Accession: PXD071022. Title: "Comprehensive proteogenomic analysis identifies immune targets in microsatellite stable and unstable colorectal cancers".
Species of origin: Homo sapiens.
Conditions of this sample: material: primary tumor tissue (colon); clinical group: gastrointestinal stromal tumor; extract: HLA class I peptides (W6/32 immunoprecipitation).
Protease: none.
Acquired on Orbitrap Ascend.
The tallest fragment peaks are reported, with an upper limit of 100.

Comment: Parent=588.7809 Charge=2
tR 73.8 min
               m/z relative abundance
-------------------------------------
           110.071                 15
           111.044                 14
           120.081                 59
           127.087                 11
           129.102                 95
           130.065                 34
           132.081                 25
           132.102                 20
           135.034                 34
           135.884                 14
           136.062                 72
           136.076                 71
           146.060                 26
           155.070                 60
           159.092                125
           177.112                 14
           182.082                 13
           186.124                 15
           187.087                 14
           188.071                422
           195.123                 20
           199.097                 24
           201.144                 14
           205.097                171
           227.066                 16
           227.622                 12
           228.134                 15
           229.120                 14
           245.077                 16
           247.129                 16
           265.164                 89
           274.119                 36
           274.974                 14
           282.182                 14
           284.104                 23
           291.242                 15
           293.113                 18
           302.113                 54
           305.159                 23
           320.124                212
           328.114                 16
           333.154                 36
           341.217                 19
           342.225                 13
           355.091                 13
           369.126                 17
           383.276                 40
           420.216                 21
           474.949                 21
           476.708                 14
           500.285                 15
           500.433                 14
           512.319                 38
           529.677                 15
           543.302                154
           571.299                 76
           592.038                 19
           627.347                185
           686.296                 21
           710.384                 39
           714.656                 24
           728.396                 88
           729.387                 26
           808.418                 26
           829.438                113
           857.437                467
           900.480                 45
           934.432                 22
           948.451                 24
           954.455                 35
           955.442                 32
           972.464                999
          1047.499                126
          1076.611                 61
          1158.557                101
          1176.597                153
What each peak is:
mz,ion
159.092,imm W
187.087,y1-H2O
205.097,y1
227.066,internal ED-H2O
245.077,internal ED
302.113,y2-H2O
320.124,y2
383.276,b3
420.216,b7-H2O++
512.319,b4
627.347,b5
710.384,b6-H2O
728.396,b6
829.438,a7
857.437,b7
954.455,b8-H2O
955.442,b8-NH3
972.464,b8
Putative peptide: RLIEDTEDW, very strong, 99%
Modifications: none
Calculated monoisotopic mass: 1175.5459 Da
Explained intensity: 52%
Taxon: Homo sapiens
Neutral mass: 1175.547 Da
Order not fixed by the main ion series: R1-I3